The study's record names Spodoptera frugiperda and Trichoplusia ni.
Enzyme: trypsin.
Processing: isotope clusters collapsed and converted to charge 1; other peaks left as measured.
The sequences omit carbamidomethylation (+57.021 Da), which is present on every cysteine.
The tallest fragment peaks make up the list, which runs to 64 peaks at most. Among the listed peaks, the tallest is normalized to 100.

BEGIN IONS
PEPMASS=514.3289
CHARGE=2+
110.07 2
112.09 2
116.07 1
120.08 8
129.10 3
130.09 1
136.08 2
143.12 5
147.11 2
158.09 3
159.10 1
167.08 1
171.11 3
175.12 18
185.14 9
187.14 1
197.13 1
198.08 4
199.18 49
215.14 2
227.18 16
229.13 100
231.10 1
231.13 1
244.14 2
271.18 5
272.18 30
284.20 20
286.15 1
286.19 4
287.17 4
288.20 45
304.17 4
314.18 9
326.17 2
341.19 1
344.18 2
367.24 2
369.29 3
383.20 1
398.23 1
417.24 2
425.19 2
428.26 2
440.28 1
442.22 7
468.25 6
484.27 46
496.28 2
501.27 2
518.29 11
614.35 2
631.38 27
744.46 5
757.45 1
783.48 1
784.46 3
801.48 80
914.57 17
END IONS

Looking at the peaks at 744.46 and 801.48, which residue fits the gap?
Taking the difference yields 57.02, in agreement with glycine (G), residue mass 57.02.

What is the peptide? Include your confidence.
ILGILTELR (prob. 99%)

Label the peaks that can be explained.
- 175.12: y1 +R
- 288.20: y2 +L
- 417.24: y3 +E
- 518.29: y4 +T
- 631.38: y5 +L
- 744.46: y6 +I
- 801.48: y7 +G
- 914.57: y8 +L
- 227.18: b2 +IL
- 284.20: b3 +G
- 158.09: y1-NH3
- 271.18: y2-NH3
- 501.27: y4-NH3
- 614.35: y5-NH3
- 783.48: y7-H2O
- 784.46: y7-NH3
- 199.18: a2
- 143.12: internal LG-CO
- 171.11: internal LG
- 187.14: internal LT-CO
- 197.13: internal LT-H2O
- 215.14: internal LT
- 231.10: internal TE
- 326.17: internal LTE-H2O
- 344.18: internal LTE
- 112.09: imm. R-NH3

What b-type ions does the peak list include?
b2 and b3.

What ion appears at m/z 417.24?
That peak, m/z 417.24, is y3: the last 3 residues (ELR), charge 1+.

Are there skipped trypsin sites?
Count: 0.